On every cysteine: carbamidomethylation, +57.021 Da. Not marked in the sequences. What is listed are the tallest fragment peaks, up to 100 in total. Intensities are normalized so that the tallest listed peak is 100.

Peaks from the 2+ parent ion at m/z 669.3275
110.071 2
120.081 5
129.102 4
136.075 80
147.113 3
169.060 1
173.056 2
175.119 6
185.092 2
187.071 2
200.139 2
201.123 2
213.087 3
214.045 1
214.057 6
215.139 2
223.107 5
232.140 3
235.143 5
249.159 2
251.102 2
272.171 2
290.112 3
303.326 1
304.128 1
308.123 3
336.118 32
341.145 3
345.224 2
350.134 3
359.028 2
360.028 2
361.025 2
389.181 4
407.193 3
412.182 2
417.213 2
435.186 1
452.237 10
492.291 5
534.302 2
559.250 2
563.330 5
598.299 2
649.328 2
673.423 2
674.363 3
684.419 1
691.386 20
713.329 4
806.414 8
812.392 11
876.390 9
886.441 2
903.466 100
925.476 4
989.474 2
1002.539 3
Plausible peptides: {"GDYVPDQAFLGR": "secure"}
Modifications: none
Theoretical neutral mass: 1336.6412 Da
Explained intensity: 75%
Backbone bonds with an ion: 10 of 11
Observed mass: 1336.640 Da
Residues whose order the peaks leave open: G1-D2
Peak assignments: y1+ 175.119, y2+ 232.140, y3+ 345.224, y4+ 492.291, y5+ 563.330, y6+ 691.386, y7+ 806.414, y8+ 903.466, y8++ 452.237, y9+ 1002.539, b2+ 173.056, b3+ 336.118, b4+ 435.186, y6-NH3+ 674.363, y8-NH3+ 886.441, a3+ 308.123, a4+ 407.193, int(PD-CO) 185.092, int(PD) 213.087, int(PDQ) 341.145, int(PDQA) 412.182, int(PDQAF) 559.250, F immonium 120.081, Y immonium 136.075

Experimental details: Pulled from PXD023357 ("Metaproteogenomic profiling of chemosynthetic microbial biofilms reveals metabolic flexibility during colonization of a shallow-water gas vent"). Sample conditions: organism: microbial mat metagenome (Epsilon- and Gammaproteobacteria); material: filamentous microbial biofilm; setting: shallow-water marine gas vent, about 3 m depth; extract: total protein, Laemmli buffer and urea, in-gel trypsin digest; method: label-free nanoLC-MS/MS, C18, Q Exactive HF, data-dependent acquisition. Enzyme: trypsin.